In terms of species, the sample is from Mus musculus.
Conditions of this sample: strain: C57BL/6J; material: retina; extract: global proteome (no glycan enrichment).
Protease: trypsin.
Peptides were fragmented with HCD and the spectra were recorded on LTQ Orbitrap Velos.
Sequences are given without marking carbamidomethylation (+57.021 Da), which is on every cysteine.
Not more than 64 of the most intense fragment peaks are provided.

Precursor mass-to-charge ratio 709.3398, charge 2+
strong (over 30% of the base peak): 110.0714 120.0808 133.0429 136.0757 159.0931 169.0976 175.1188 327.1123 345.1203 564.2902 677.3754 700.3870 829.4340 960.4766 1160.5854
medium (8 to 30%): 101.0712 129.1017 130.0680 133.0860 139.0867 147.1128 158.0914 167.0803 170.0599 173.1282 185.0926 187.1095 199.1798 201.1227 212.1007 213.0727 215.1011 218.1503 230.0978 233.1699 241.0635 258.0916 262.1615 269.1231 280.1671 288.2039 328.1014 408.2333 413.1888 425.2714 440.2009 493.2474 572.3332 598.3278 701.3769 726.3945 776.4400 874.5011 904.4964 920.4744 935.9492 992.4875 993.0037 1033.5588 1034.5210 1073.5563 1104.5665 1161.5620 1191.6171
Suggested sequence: CPSIMEQFHLR (high, 99%)
Modifications: only the fixed ones; Elemental formula: C61H96N18O17S2; Monoisotopic mass: 1416.6642 Da; Error: +0.6 ppm; Explained intensity: 48%; Source protein: Gamma-crystallin S (Crygs, O35486); Location: 115-125
Peak assignments:
101.0712: imm Q
110.0714: imm H
120.0808: imm F
133.0429: a1
158.0914: y1-NH3
167.0803: int PS-H2O
173.1282: int SI-CO
175.1188: y1
185.0926: int PS
201.1227: int SI
230.0978: a2
258.0916: b2
288.2039: y2
327.1123: b3-H2O
345.1203: b3
408.2333: y3-NH3
440.2009: b4-H2O
572.3332: y4
700.3870: y5
829.4340: y6
960.4766: y7
1073.5563: y8
1160.5854: y9